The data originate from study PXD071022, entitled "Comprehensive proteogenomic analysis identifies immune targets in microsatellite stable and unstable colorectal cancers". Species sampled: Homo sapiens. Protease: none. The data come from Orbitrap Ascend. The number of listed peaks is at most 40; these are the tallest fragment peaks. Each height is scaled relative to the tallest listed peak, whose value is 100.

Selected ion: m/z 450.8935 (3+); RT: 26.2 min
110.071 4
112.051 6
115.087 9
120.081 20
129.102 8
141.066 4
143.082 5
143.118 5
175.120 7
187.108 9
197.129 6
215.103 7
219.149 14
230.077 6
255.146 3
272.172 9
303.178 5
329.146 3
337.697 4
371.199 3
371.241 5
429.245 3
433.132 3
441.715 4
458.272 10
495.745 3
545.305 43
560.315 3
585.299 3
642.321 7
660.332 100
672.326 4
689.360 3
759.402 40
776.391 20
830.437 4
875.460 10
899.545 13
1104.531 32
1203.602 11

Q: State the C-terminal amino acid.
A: Residue: arginine (R).

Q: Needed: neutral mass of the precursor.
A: 1349.659 Da = 3 × (m/z − 1.00728).

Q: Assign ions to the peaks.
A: y1 = 175.120 | y2 = 303.178 | y4 = 560.315 | y5 = 689.360 | y6 = 776.391 | y7 = 875.460 | y8^2 = 495.745 | y9 = 1104.531 | y10 = 1203.602 | a2 = 219.149 | internal VND = 329.146 | Imm-F = 120.081

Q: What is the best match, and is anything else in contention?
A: FVNDVSEKEQR
Reliability: 99%
Probably mixed in: AAVDSSVPR [z=2] - b2 = 143.082 | y2 = 272.172 | y3 = 371.241 | y4 = 458.272 | y5 = 545.305 | y6 = 660.332 | y7 = 759.402 | y8 = 830.437